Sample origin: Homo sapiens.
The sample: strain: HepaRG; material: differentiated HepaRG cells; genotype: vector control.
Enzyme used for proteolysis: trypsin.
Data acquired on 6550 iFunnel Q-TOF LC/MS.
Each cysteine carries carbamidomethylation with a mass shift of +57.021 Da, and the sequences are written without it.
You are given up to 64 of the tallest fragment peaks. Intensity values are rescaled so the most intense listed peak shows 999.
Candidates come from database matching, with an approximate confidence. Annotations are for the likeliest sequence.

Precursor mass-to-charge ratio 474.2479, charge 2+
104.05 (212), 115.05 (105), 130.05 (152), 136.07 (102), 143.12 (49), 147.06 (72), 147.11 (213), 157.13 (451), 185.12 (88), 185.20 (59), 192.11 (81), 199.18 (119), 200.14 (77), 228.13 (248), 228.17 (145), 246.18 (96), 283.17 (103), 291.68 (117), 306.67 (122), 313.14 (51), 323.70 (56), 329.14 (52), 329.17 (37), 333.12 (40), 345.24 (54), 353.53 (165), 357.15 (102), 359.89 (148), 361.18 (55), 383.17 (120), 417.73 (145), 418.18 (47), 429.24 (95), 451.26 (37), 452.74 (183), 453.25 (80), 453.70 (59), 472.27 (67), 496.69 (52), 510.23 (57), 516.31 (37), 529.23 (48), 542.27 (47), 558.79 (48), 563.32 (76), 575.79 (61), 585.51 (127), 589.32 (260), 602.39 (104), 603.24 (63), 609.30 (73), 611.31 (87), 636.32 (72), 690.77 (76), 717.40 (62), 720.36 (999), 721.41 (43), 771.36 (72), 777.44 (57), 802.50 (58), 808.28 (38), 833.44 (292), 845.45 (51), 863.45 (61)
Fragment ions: y1+ at 147.11, y2+ at 246.18, y3+ at 345.24, y5+ at 589.32, y6+ at 720.36, y7+ at 833.44, b1+ at 115.05, b2+ at 228.13, b5+ at 603.24, y2-H2O+ at 228.17, a2+ at 200.14, imm(M) at 104.05
Peptide call: [+43.0058]-ALMDEVVK
Confidence in the match: high, 85%
Formula: C40H70N10O14S
Monoisotopic mass: 946.4794 Da
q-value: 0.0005
Organism: Homo sapiens
Observed mass: 946.481 Da
Residues whose order the peaks leave open: D4-E5